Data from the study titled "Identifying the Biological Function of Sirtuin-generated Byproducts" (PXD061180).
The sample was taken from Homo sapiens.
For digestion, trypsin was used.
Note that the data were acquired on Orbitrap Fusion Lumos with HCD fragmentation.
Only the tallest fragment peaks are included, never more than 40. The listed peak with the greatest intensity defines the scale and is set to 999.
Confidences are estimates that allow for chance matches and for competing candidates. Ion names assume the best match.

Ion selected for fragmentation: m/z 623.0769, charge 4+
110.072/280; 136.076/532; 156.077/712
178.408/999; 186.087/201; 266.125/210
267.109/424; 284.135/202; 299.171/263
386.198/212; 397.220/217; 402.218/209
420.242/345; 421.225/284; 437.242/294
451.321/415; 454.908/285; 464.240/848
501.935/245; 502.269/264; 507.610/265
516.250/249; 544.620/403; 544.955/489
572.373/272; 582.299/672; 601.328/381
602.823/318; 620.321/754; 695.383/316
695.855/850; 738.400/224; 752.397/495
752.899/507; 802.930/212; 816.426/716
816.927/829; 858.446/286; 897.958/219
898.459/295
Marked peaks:
110.072 → immonium H
136.076 → immonium Y
156.077 → y1
186.087 → internal GQ
266.125 → y2-H2O
267.109 → y2-NH3
284.135 → y2
299.171 → internal LGQ
397.220 → y3
402.218 → b8^3+
420.242 → b1
421.225 → b9^3+
437.242 → b5^2+
464.240 → b10^3+
501.935 → b11^3+
502.269 → b11^3+ isotope
544.620 → b12^3+
544.955 → b12^3+ isotope
582.299 → y5
602.823 → b8^2+
620.321 → b3
695.383 → y6
695.855 → b10^2+
752.397 → b11^2+
752.899 → b11^2+ isotope
816.426 → b12^2+
816.927 → b12^2+ isotope
858.446 → y7
897.958 → b13^2+
898.459 → b13^2+ isotope
Assignment: (tmtpro)-DAEPRPPHGELQYLGQIQH
Estimated confidence: 0.99
Chemical formula: C104[13C]7H170N30[15N]2O33
Calculated mass: 2488.2784 Da
Error: +0.1 ppm
Share of listed intensity explained: 78%
Protein's organism: Homo sapiens
Precursor neutral mass: 2488.278 Da
Order taken from the database: A2-E3, P4-R5, P6-H8, G15-Q16